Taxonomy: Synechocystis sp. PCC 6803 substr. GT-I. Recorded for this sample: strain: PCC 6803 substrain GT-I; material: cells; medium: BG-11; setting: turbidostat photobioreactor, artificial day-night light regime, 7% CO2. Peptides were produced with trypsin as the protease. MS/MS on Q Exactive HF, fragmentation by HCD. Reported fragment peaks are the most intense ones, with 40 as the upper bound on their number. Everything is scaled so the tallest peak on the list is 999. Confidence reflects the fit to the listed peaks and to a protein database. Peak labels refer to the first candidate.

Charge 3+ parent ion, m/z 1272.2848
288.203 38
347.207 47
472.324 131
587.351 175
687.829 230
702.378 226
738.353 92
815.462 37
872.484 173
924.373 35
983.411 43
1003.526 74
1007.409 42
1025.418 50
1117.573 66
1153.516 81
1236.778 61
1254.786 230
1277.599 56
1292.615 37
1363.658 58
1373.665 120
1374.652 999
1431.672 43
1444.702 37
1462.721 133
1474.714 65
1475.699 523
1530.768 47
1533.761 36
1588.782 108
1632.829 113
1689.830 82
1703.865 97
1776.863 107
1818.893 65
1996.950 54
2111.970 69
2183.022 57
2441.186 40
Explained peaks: {"288.20": "y2", "472.32": "y4", "587.35": "y5", "702.38": "y6", "815.46": "y7", "872.48": "y8", "1003.53": "y9", "1117.57": "y10", "1277.60": "y11", "1374.65": "y12", "687.83": "y12 2+", "1475.70": "y13", "738.35": "y13 2+", "1588.78": "y14", "1689.83": "y15", "1776.86": "y16", "1996.95": "y18", "2111.97": "y19", "2183.02": "y20", "924.37": "b9", "1025.42": "b10", "1153.52": "b11", "1363.66": "b13", "1462.72": "b14", "1632.83": "b16", "1703.87": "b17", "1818.89": "b18", "2441.19": "b24", "1007.41": "b10-H2O", "1444.70": "b14-H2O"}
Putative IDs:
1. AVGFGDDDFTKPIVGIAN(+0.98)GYSTITPC(+57.02)NMGIN(+0.98)DLALR | 0.98
PTMs: deamidation on N18, carbamidomethylation on C26 and deamidation on N31
Theoretical neutral mass: 3813.8230 Da
Intensity explained: 85%
Taxon: Synechocystis sp.
Neutral mass: 3813.833 Da
Stretches of unproven order: A1-F9, P12-I13, G15-I16, G19-Y20, L33-A34, L35-R36